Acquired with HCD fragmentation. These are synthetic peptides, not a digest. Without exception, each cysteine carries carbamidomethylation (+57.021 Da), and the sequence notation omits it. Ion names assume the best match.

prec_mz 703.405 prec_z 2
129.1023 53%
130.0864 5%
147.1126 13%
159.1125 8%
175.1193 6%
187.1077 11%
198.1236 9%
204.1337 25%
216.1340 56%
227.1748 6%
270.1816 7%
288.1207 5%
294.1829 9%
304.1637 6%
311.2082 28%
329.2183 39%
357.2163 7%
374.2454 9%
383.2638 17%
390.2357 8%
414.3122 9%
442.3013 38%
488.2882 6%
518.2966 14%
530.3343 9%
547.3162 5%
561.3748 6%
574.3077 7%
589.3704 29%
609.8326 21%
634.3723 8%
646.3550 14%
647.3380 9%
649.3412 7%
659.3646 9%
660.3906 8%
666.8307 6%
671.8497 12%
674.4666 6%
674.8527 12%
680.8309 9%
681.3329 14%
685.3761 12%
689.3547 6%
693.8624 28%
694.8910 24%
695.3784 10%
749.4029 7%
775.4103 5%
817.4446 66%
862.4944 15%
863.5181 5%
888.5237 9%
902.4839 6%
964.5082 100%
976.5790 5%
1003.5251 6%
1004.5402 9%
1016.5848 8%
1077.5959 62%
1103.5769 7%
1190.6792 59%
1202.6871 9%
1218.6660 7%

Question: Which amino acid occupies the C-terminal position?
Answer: Lysine, symbol K.

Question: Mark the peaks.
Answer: 129.1023 (y1-H2O), 130.0864 (y1-NH3), 147.1126 (y1), 187.1077 (y2-NH3), 198.1236 (b2-H2O), 204.1337 (y2), 216.1340 (b2), 227.1748 (internal LL), 311.2082 (b3-H2O), 329.2183 (b3), 374.2454 (internal LLF), 390.2357 (y4), 442.3013 (b4), 518.2966 (y5), 561.3748 (a5), 589.3704 (b5), 647.3380 (y6), 694.8910 (parent-NH3^2+), 817.4446 (y8), 888.5237 (b8), 964.5082 (y9), 1016.5848 (b9), 1077.5959 (y10), 1190.6792 (y11), 1202.6871 (b11)

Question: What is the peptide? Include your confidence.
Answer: SKLLFLGEQSVGK [very high]

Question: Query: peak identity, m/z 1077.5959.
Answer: It is y10 at m/z 1077.5959: the last 10 residues (LFLGEQSVGK), charge 1+.

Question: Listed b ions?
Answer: b2, b3, b4, b5, b8, b9 and b11.

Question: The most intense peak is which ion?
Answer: mz=964.5082; ion=y9; description=the last 9 residues (FLGEQSVGK), charge 1+